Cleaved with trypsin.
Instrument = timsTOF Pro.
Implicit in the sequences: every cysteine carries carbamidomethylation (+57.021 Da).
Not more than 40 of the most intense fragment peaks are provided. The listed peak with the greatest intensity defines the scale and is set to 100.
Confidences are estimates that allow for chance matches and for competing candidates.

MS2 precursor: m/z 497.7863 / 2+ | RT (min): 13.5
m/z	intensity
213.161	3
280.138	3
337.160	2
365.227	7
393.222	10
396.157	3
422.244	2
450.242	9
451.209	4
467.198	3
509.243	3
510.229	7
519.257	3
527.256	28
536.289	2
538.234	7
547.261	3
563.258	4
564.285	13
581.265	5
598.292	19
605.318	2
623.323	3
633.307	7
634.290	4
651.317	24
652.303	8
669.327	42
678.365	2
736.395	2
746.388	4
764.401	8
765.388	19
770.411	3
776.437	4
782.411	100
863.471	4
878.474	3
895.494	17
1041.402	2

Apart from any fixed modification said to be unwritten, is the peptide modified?
None.

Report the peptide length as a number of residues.
It contains 10 residues.

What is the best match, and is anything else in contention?
VIIAAHGNSL
Estimated confidence: fairly high
Competing matches: -

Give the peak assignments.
{"b2": 213.161, "internal-AAH": 280.138, "internal-AAHG": 337.160, "internal-IAAH": 393.222, "y5-H2O": 509.243, "y5-NH3": 510.229, "y5": 527.256, "y6-NH3": 581.265, "y6": 598.292, "y7-H2O": 651.317, "y7-NH3": 652.303, "y7": 669.327, "y8-H2O": 764.401, "y8-NH3": 765.388, "b8": 776.437, "y8": 782.411, "b9": 863.471, "y9-NH3": 878.474, "y9": 895.494}

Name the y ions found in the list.
y5, y6, y7, y8 and y9.

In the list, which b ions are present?
b2, b8 and b9.